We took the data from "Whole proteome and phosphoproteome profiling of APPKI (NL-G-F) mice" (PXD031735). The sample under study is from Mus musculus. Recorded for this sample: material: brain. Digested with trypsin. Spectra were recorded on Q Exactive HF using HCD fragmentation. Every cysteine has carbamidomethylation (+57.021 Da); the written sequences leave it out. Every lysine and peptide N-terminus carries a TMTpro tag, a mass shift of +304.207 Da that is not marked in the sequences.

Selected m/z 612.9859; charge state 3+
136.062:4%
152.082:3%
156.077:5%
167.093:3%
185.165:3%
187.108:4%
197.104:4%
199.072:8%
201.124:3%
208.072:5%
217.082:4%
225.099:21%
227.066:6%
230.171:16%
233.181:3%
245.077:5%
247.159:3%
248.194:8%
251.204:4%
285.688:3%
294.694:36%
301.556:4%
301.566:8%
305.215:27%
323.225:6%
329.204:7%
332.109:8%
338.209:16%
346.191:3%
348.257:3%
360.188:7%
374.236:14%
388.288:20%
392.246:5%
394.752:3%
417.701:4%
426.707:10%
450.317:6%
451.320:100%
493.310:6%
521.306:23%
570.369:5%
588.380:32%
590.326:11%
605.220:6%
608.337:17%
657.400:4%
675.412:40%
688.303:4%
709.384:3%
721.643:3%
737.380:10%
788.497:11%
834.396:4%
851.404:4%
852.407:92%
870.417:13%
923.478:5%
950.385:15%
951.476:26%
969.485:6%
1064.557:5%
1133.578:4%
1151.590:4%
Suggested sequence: S[Phospho]FSEDVISHK (more likely than not); else SFS[Phospho]EDVISHK (less likely)
Positional isomers that this scan does not fully resolve.
Peak annotations, assuming the first: 451.320 -> y1, 852.407 -> b5-98, 675.412 -> y3, 294.694 -> y2^2, 588.380 -> y2, 305.215 -> intact tag, 951.476 -> b6-98, 521.306 -> b2-98, 225.099 -> int. SH, 608.337 -> b3-98, 338.209 -> y3^2, 950.385 -> b5, 788.497 -> y4, 737.380 -> b4-98, 332.109 -> int. SED, 199.072 -> int. SE-18, 329.204 -> y3-18^2, 227.066 -> int. ED-18, 1064.557 -> b7-98, 245.077 -> int. ED, 570.369 -> y2-18, 688.303 -> b3-18, 1151.590 -> b8-98, 197.104 -> int. SH-28, 217.082 -> int. SE, 657.400 -> y3-18, 394.752 -> y4^2, 201.124 -> int. IS